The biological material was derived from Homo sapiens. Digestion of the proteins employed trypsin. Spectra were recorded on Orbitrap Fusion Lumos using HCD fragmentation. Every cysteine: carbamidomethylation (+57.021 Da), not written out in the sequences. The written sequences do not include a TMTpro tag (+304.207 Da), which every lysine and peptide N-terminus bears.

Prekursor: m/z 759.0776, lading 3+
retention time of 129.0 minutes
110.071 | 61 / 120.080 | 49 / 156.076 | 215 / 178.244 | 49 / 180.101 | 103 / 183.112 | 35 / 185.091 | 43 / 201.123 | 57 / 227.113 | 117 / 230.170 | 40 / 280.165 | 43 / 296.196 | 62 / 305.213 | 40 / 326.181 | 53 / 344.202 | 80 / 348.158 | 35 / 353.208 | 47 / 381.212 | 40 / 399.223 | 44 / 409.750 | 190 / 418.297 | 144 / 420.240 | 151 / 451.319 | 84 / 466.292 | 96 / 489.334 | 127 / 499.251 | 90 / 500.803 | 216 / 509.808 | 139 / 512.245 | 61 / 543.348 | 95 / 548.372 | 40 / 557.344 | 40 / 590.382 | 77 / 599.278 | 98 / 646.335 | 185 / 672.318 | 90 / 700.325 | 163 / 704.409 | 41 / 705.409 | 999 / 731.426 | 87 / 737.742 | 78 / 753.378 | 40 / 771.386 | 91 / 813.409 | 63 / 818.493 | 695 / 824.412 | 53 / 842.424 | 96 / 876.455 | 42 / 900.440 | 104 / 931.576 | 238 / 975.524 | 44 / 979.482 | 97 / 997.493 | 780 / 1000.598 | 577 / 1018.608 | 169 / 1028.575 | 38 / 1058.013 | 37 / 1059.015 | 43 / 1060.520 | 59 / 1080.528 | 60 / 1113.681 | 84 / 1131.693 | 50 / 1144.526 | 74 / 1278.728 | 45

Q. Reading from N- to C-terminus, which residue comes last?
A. Histidine, H.

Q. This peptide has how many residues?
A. It has 19 residues.

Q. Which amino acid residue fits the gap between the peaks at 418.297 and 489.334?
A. The spacing comes out at 71.037. That corresponds to alanine (A), residue mass 71.037.

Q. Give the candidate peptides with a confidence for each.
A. LATDLLSLM(ox)PSLTSGEVAH
Probability correct: 99%

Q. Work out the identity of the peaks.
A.
156.076 y1
227.113 y2
326.181 y3
512.245 y5
599.278 y6
700.325 y7
813.409 y8
900.440 y9
997.493 y10
499.251 y10²⁺
1144.526 y11
418.297 b1
489.334 b2
590.382 b3
705.409 b4
818.493 b5
931.576 b6
1018.608 b7
1131.693 b8
1278.728 b9
979.482 y10-H2O
1080.528 y11-CH4SO
1000.598 b7-H2O
1113.681 b8-H2O
737.742 precursor-CH4SO³⁺
183.112 internal-LS-H2O
185.091 internal-PS
201.123 internal-LS
348.158 internal-SLM(ox)
399.223 internal-PSLT
110.071 immonium H
305.213 intact tag

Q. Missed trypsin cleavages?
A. Count: 0.

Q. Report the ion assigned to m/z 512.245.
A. The peak at m/z 512.245 is y5: the last 5 residues (GEVAH), charge 1+.